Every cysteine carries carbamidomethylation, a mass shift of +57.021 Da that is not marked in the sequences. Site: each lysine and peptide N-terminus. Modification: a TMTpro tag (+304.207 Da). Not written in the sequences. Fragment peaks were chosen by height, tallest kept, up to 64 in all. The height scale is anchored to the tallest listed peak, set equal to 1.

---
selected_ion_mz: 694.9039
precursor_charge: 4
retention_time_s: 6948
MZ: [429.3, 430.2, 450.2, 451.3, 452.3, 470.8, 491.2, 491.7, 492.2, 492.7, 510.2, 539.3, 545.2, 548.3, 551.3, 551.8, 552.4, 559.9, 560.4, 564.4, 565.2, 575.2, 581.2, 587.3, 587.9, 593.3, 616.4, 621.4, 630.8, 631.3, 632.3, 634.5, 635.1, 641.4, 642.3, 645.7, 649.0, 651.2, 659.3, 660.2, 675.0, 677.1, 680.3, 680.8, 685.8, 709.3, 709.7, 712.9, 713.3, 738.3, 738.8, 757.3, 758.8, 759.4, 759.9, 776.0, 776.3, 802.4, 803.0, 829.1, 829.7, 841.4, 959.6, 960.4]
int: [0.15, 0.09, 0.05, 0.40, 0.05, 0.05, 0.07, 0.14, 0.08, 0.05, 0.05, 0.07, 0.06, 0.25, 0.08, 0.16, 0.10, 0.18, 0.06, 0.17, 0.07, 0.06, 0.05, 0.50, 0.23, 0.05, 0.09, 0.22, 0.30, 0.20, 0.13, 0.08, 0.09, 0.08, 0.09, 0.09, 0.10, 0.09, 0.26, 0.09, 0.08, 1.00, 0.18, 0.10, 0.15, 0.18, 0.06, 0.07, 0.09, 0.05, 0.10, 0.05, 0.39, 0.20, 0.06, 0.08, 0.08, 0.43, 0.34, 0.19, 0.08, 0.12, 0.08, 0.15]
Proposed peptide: IPVFEEVLDAVSAPLQAEIK
Probability correct: 90%
Other possibilities: -
Mods: only the fixed ones; Formula: C116[13C]14H212N24[15N]4O37; Monoisotopic mass: 2775.5919 Da; Mass error: -2.0 ppm; Bond coverage: 5 of 19; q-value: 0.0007; Protein's organism: Streptomyces formicae; Precursor neutral mass: 2775.586 Da
Marked peaks:
587.3 y8^2
802.4 b12^2
451.3 y1
758.8 b11^2
829.1 b13-H2O^2
680.3 y10^2
709.3 b10^2
564.4 y2
565.2 y2 M+1
452.3 y1 M+1

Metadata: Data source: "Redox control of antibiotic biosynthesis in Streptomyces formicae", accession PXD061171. Sample origin: Streptomyces formicae. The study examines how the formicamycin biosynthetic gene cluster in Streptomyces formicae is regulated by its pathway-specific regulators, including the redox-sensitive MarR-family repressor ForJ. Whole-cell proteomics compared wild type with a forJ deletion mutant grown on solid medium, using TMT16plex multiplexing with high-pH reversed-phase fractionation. Recorded for this sample: material: whole-cell biomass; medium: SFM agar; time: 5 days growth. Proteins were digested with trypsin. The instrument in this experiment was Orbitrap Eclipse; ions were fragmented by CID. Fragment m/z values are accurate only to about 0.5.